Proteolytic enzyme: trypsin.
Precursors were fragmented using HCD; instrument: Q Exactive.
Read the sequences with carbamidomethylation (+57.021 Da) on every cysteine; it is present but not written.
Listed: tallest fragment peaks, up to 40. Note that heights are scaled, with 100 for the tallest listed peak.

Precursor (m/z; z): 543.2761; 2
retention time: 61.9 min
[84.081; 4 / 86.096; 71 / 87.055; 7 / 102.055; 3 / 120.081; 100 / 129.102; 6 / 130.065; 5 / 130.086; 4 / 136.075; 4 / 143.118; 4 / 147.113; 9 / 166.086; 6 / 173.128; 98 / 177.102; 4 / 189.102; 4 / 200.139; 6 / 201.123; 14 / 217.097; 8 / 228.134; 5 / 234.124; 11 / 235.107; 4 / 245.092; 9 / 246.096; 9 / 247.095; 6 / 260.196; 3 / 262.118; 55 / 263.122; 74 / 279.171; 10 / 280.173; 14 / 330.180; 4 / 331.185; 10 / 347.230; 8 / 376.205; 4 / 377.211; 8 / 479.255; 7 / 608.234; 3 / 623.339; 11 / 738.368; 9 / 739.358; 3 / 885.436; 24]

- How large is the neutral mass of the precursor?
  1084.538 Da, calculated as (m/z − 1.00728) × 2.

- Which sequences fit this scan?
  SIFDFESIK 90%

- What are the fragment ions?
  imm. K-NH3 (84.081) | imm. L/I (86.096) | imm. E (102.055) | imm. F (120.081) | y1-H2O (129.102) | y1-NH3 (130.086) | y1 (147.113) | a2 (173.128) | b2 (201.123) | y2 (260.196) | b3-H2O (330.180) | y3 (347.230) | y5 (623.339) | y6 (738.368) | y7 (885.436)

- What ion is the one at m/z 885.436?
  The ion y7 accounts for m/z 885.436: the last 7 residues (FDFESIK), charge 1+.

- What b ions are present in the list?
  b2.

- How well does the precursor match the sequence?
  The m/z should be 543.2793 in theory, so the error is -5.9 ppm.